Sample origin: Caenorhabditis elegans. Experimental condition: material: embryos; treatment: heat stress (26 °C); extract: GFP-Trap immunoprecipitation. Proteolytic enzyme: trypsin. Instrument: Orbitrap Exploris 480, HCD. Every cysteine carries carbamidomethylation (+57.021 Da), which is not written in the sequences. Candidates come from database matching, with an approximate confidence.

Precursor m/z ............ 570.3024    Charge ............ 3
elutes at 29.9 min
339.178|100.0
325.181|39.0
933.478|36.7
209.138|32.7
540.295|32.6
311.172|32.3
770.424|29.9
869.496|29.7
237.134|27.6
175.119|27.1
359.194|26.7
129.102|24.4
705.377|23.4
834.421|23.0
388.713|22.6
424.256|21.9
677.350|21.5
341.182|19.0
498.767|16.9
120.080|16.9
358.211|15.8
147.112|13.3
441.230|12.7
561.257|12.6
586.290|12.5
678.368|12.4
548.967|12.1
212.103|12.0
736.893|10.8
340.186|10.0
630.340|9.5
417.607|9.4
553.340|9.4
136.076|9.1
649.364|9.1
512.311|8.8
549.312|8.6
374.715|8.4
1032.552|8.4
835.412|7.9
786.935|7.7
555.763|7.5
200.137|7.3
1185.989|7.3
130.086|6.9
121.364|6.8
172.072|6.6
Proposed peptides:
#1 HVVFGHVVEGM(+15.99)NIVR, probability 99%
PTMs: oxidation on M11
Theoretical neutral mass: 1707.8879 Da
Mass error: -1.5 ppm
Intensity explained: 46%
Bonds covered: 7 of 14
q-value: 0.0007
Protein's organism: Caenorhabditis elegans
Neutral mass: 1707.885 Da
Peak annotations:
339.178|100.0 b6++
325.181|39.0 ?
933.478|36.7 y8
209.138|32.7 a2
540.295|32.6 b5
311.172|32.3 ?
770.424|29.9 ?
869.496|29.7 ?
237.134|27.6 b2
175.119|27.1 y1
359.194|26.7 ?
129.102|24.4 ?
705.377|23.4 y6
834.421|23.0 y7
388.713|22.6 b7++
424.256|21.9 ?
677.350|21.5 b6
341.182|19.0 ?
498.767|16.9 ?
120.080|16.9 Imm-F
358.211|15.8 ?
147.112|13.3 ?
441.230|12.7 ?
561.257|12.6 ?
586.290|12.5 ?
678.368|12.4 ?
548.967|12.1 precursor-CH4SO+++
212.103|12.0 ?
736.893|10.8 y13++
340.186|10.0 ?
630.340|9.5 ?
417.607|9.4 ?
553.340|9.4 ?
136.076|9.1 ?
649.364|9.1 ?
512.311|8.8 ?
549.312|8.6 ?
374.715|8.4 ?
1032.552|8.4 y9
835.412|7.9 ?
786.935|7.7 ?
555.763|7.5 ?
200.137|7.3 ?
1185.989|7.3 ?
130.086|6.9 ?
121.364|6.8 ?
172.072|6.6 ?